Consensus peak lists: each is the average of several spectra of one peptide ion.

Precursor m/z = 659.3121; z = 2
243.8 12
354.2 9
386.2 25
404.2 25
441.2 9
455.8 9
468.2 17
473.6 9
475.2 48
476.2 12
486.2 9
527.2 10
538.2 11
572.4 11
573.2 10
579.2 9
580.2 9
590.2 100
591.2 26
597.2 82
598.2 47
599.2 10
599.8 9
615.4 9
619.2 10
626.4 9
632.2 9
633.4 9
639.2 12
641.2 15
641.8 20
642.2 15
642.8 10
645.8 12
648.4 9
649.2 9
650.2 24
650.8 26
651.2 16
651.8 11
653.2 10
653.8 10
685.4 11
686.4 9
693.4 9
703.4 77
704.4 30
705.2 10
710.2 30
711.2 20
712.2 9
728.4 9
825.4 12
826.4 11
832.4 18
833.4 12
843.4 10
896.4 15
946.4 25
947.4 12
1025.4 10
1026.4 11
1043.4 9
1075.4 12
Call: ELENELDAEQK
ID confidence: 99%
Matched intensity: 60%
Bonds covered: 8 of 10
Assignments: y(5) 590.2 | b(5)-H2O 597.2 | y(6) 703.4 | y(4) 475.2 | b(6)-H2O 710.2 | y(6) iso1 704.4 | y(5) iso1 591.2 | y(8) 946.4 | y(3) 404.2 | y(3)-H2O 386.2 | p-H2O++ 650.2 | y(7) 832.4 | b(4)-H2O 468.2 | b(8)-H2O 896.4 | y(9) 1075.4 | y(7) iso1 833.4 | y(4) iso1 476.2 | b(7)-H2O 825.4 | y(8) iso1 947.4 | b(9)-NH3 1026.4 | y(9)++ 538.2 | b(7) 843.4 | b(9)-H2O 1025.4 | b(6) 728.4 | b(4) 486.2 | b(9) 1043.4 | b(3)-H2O 354.2

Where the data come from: The analysed material came from Danio rerio. Fragmentation = CID. Expect fragment mass errors of up to 0.5 m/z.